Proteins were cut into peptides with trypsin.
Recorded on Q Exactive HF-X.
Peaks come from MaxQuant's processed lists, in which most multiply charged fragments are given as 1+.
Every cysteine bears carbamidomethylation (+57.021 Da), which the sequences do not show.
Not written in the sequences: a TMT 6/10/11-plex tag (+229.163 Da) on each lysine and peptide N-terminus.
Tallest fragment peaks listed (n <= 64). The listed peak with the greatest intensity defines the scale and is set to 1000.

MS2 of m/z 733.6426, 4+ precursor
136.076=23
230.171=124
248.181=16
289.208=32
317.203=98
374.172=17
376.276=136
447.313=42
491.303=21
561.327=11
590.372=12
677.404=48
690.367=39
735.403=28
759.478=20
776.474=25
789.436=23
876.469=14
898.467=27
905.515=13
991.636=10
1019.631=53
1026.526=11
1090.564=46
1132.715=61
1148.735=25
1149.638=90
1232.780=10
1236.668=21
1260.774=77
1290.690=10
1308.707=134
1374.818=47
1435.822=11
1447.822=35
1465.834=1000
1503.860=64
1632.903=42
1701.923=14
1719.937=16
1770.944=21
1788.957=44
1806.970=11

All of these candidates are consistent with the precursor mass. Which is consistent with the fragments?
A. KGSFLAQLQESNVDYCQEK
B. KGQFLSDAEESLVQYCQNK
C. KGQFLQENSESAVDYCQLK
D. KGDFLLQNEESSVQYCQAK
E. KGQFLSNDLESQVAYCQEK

D. Matched b and y ions: 2 for A, 1 for B, 1 for C, 14 for D and 1 for E.

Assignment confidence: almost certain, 99%
Fragment ions:
y1 376.276
intact tag 230.171
b7 1260.774
b9 1503.860
b6 1132.715
b5 1019.631
b8 1374.818
b15-NH3²⁺ 1090.564
b12-H2O 1788.957
b10 1632.903
y2 447.313
y4 735.403
y5 898.467
Y immonium 136.076
b3 759.478
b11 1719.937
b11-H2O 1701.923
y6 1026.526
b12 1806.970
a5 991.636
a7 1232.780